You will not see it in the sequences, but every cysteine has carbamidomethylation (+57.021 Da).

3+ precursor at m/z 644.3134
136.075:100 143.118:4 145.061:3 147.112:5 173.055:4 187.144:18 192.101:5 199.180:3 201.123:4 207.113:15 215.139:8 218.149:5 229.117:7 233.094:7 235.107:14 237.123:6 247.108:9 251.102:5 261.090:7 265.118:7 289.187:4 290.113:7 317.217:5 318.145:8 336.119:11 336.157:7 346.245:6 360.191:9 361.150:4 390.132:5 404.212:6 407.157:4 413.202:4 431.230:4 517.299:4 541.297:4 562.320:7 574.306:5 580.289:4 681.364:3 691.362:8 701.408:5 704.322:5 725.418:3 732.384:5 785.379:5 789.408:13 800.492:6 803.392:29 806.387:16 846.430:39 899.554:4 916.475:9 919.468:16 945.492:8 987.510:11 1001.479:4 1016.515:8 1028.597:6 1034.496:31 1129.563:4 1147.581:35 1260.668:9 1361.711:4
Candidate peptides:
#1 GDYAYTILDLDETDKAK (99%)
Calculated mass: 1929.9208 Da
Precursor error: -1.2 ppm
Matched intensity: 61%
Source protein: D-3-phosphoglycerate dehydrogenase (IGS65_000500, A0AAX1K2S6)
Location: 353-369
Protein's organism: Streptococcus mutans
Observed mass: 1929.918 Da
Stretches of unproven order: G1-D2, T13-D14
Explained peaks:
136.075  immonium Y
145.061  a2+
147.112  y1+
173.055  b2+
187.144  internal TI-CO
201.123  y2-NH3+
207.113  internal YA-CO
215.139  internal TI
218.149  y2+
229.117  internal LD
235.107  internal YA
237.123  internal YT-CO
247.108  internal YT-H2O
265.118  internal YT
318.145  internal AYT-H2O
336.119  b3+
336.157  internal AYT
346.245  y3+
407.157  b4+
562.320  y5+
681.364  y12++
691.362  y6+
789.408  y14-H2O++
806.387  y7+
919.468  y8+
1034.496  y9+
1129.563  y10-H2O+
1147.581  y10+
1260.668  y11+
1361.711  y12+
Further peaks fit a co-eluting peptide: DFKPDTVIAVGGGSALDAAK/3 at m/z 644.67, with y3+ 289.187, y4+ 404.212, y5+ 517.299, b6+ 704.322, y8+ 732.384, b7+ 803.392, y10+ 846.430, b8+ 916.475, b9+ 987.510

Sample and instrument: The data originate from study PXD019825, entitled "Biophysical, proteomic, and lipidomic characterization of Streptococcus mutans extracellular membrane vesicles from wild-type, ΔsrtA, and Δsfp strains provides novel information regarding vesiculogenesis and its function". Species of origin: Streptococcus mutans serotype C. Sample details: material: cytoplasmic membrane; medium: Terleckyj defined medium; genotype: wild type. The protease used was trypsin. Source instrument: Q Exactive HF.